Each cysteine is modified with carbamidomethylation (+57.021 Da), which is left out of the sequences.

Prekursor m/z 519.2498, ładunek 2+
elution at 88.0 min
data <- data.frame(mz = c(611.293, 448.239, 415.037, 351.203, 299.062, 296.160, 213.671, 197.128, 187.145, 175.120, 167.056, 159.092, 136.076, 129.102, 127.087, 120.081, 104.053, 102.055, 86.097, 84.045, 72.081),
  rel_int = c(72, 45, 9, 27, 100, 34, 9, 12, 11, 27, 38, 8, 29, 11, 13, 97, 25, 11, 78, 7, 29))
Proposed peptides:
* (pyro)-QIAMYLCR 98%
Modifications: cyclisation to pyroglutamate on the N-terminus | Molecular formula: C45H72N12O12S2 | Calculated mass: 1036.4834 Da | Precursor mass error: +1.6 ppm | Share of listed intensity explained: 47% | Bond coverage: 4 of 7 | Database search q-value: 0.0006 | Measured neutral mass: 1036.485 Da
Peaks accounted for: 175.120 y1 +R | 448.239 y3 +LC | 611.293 y4 +Y | 296.160 b3 +(pyro)-QIA | 84.045 a1 | 197.128 a2 | 86.097 imm. L/I | 104.053 imm. M | 136.076 imm. Y

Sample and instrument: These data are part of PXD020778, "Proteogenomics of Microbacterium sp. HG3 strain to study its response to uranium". The biological source of the sample is Microbacterium sp. Recorded for this sample: strain: HG3. Proteolysis was carried out with trypsin. Instrument of acquisition: Q Exactive HF.